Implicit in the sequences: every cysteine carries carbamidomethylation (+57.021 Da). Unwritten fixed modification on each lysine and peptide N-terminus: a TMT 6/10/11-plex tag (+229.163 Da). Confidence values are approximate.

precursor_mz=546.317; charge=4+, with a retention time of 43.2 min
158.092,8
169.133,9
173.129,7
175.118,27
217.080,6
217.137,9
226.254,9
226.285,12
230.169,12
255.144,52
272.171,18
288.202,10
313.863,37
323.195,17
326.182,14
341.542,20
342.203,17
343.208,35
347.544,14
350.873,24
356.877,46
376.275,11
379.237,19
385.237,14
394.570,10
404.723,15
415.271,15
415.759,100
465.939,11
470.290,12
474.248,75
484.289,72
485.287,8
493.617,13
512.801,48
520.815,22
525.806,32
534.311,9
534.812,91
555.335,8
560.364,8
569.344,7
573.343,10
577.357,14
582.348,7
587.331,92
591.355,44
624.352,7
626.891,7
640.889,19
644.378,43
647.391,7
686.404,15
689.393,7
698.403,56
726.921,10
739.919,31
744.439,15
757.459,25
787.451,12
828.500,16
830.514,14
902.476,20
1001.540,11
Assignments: 175.118: y(1); 272.171: y(2); 343.208: y(3); 474.248: y(4); 587.331: y(5); 686.404: y(6); 787.451: y(7); 902.476: y(8); 1001.540: y(9); 830.514: b(3); 415.759: b(3)++; 484.289: b(4)++; 323.195: b(4)+++; 534.812: b(5)++; 356.877: b(5)+++; 591.355: b(6)++; 394.570: b(6)+++; 640.889: b(7)++; 698.403: b(8)++; 465.939: b(8)+++; 158.092: y(1)-NH3; 255.144: y(2)-NH3; 326.182: y(3)-NH3; 525.806: b(5)-H2O++; 582.348: b(6)-H2O++; 689.393: b(8)-H2O++; 739.919: b(9)-H2O++; 217.080: internal DT; 230.169: tag ion
Leading candidate: KQDHTIVDTVLMAPR
Chance of being right: 99%
Modified residues: only the fixed ones | Formula: C90[13C]8H166N24[15N]2O27S | Protein match: Integrin beta-4 (ITGB4, P16144) | Location: 878-892 | Neutral mass: 2181.239 Da | Stretches of unproven order: K1-D3

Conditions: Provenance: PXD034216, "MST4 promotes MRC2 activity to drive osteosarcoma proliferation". Origin (species): Homo sapiens. Conditions of this sample: strain: SaOS-2; material: osteosarcoma cells; tmt mix: MST4 overexpression and empty vector control, three replicates each. Enzymatic digestion was performed using trypsin. The measurements used Orbitrap Fusion as the mass spectrometer and HCD for fragmentation.